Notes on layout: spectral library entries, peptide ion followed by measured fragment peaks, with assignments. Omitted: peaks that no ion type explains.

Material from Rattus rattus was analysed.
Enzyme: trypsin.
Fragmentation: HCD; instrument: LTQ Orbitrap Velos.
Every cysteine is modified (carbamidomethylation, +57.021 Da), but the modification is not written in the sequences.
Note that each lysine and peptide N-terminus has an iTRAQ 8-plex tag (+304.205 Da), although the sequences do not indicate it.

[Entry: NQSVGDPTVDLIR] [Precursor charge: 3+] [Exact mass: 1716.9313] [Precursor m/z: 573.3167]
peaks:
Mz:101.071 relInt:136 ann:Q immonium
Mz:112.087 relInt:26 ann:R-NH3 immonium
Mz:157.098 relInt:34 ann:int(VG)
Mz:158.092 relInt:84 ann:y1-NH3
Mz:159.113 relInt:128 ann:int(SV-CO)
Mz:171.113 relInt:165 ann:int(PT-CO)
Mz:173.128 relInt:42 ann:int(TV-CO)
Mz:175.119 relInt:528 ann:y1
Mz:181.097 relInt:164 ann:int(PT-H2O)
Mz:183.113 relInt:47 ann:int(TV-H2O)
Mz:187.108 relInt:49 ann:int(SV)
Mz:199.108 relInt:146 ann:int(PT)
Mz:199.181 relInt:72 ann:int(LI-CO)
Mz:201.123 relInt:58 ann:int(TV)
Mz:227.175 relInt:38 ann:int(LI)
Mz:229.118 relInt:62 ann:int(DL)
Mz:271.177 relInt:151 ann:y2-NH3
Mz:272.124 relInt:37 ann:int(VGD)
Mz:288.203 relInt:95 ann:y2
Mz:298.138 relInt:25 ann:int(TVD-H2O)
Mz:305.210 relInt:103 ann:intact tag
Mz:316.150 relInt:103 ann:int(TVD)
Mz:328.187 relInt:51 ann:int(VDL)
Mz:384.261 relInt:50 ann:y3-NH3
Mz:391.257 relInt:73 ann:a1
Mz:401.287 relInt:686 ann:y3
Mz:407.246 relInt:29 ann:y7++
Mz:413.203 relInt:306 ann:int(DPTV)
Mz:419.253 relInt:999 ann:b1
Mz:429.233 relInt:31 ann:int(TVDL)
Mz:499.288 relInt:73 ann:y4-NH3
Mz:516.314 relInt:265 ann:y4
Mz:519.315 relInt:117 ann:a2
Mz:526.287 relInt:95 ann:int(PTVDL)
Mz:530.284 relInt:59 ann:b2-NH3
Mz:547.311 relInt:445 ann:b2
Mz:606.350 relInt:117 ann:a3
Mz:615.384 relInt:250 ann:y5
Mz:616.330 relInt:445 ann:b3-H2O
Mz:634.343 relInt:300 ann:b3
Mz:698.422 relInt:26 ann:y6-H2O
Mz:705.418 relInt:25 ann:a4
Mz:716.431 relInt:343 ann:y6
Mz:733.409 relInt:39 ann:b4
Mz:790.430 relInt:43 ann:b5
Mz:795.473 relInt:250 ann:y7-H2O
Mz:813.483 relInt:895 ann:y7
Mz:905.461 relInt:160 ann:b6
Mz:928.512 relInt:41 ann:y8
Mz:985.531 relInt:224 ann:y9
Match confidence: 99%

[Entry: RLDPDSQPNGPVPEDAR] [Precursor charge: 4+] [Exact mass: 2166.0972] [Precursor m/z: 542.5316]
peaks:
Mz:101.071 relInt:93 ann:Q immonium
Mz:157.108 relInt:59 ann:y1-H2O
Mz:158.092 relInt:191 ann:y1-NH3
Mz:175.119 relInt:931 ann:y1
Mz:246.156 relInt:779 ann:y2
Mz:269.125 relInt:140 ann:int(PNG)
Mz:294.143 relInt:149 ann:y5++
Mz:305.208 relInt:133 ann:intact tag
Mz:342.131 relInt:71 ann:int(PED)
Mz:345.215 relInt:716 ann:b3++
Mz:361.182 relInt:100 ann:y3
Mz:428.177 relInt:62 ann:int(PDSQ)
Mz:451.256 relInt:365 ann:b5++
Mz:485.771 relInt:84 ann:b6-H2O++
Mz:494.765 relInt:140 ann:b6++
Mz:549.794 relInt:159 ann:b7-H2O++
Mz:550.288 relInt:92 ann:b7-NH3++
Mz:558.803 relInt:298 ann:b7++
Mz:587.278 relInt:999 ann:y5
Mz:664.348 relInt:86 ann:b9++
Mz:672.396 relInt:76 ann:b3-NH3
Mz:689.419 relInt:507 ann:b3
Mz:782.403 relInt:89 ann:b12-NH3++
Mz:782.894 relInt:62 ann:b12-NH3++ 13C
Mz:783.403 relInt:201 ann:y7
Mz:840.418 relInt:113 ann:y8
Mz:901.500 relInt:92 ann:b5
Mz:902.495 relInt:95 ann:b5 13C
Mz:936.455 relInt:79 ann:y9-H2O
Mz:937.451 relInt:89 ann:y9-NH3
Match confidence: 99%

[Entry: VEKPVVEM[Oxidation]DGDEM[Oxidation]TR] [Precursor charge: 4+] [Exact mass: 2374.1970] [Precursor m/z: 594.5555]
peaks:
Mz:102.055 relInt:45 ann:E immonium
Mz:158.092 relInt:14 ann:y1-NH3
Mz:169.134 relInt:177 ann:int(PV-CO)
Mz:175.119 relInt:86 ann:y1
Mz:197.129 relInt:84 ann:int(PV)
Mz:201.124 relInt:17 ann:int(VE-CO)
Mz:229.118 relInt:30 ann:int(VE)
Mz:259.075 relInt:58 ann:int(EM[Oxidation]-H2O)
Mz:259.141 relInt:25 ann:y2-NH3
Mz:263.069 relInt:20 ann:int(M[Oxidation]D)
Mz:276.167 relInt:42 ann:y2
Mz:277.085 relInt:24 ann:int(EM[Oxidation])
Mz:296.197 relInt:32 ann:int(PVV)
Mz:305.210 relInt:103 ann:intact tag
Mz:359.204 relInt:40 ann:y3-CH4SO
Mz:376.283 relInt:24 ann:a1
Mz:404.279 relInt:177 ann:b1
Mz:423.203 relInt:35 ann:y3
Mz:425.240 relInt:18 ann:int(PVVE)
Mz:474.308 relInt:22 ann:b3-H2O++
Mz:483.313 relInt:999 ann:b3++
Mz:488.246 relInt:119 ann:y4-CH4SO
Mz:505.324 relInt:18 ann:a2
Mz:531.839 relInt:58 ann:b4++
Mz:533.321 relInt:126 ann:b2
Mz:534.234 relInt:28 ann:y4-H2O
Mz:552.245 relInt:91 ann:y4
Mz:562.348 relInt:50 ann:int(EK)
Mz:581.374 relInt:310 ann:b5++
Mz:603.274 relInt:51 ann:y5-CH4SO
Mz:629.423 relInt:12 ann:int(KPV)
Mz:630.908 relInt:87 ann:b6++
Mz:660.295 relInt:155 ann:y6-CH4SO
Mz:667.272 relInt:45 ann:y5
Mz:695.431 relInt:47 ann:b7++
Mz:724.294 relInt:104 ann:y6
Mz:758.470 relInt:18 ann:int(EKPV)
Mz:775.323 relInt:140 ann:y7-CH4SO
Mz:821.314 relInt:17 ann:y7-H2O
Mz:839.320 relInt:100 ann:y7
Mz:922.357 relInt:53 ann:y8-CH4SO
Mz:986.357 relInt:25 ann:y8
Mz:1051.402 relInt:35 ann:y9-CH4SO
Mz:1150.467 relInt:16 ann:y10-CH4SO
Match confidence: 99%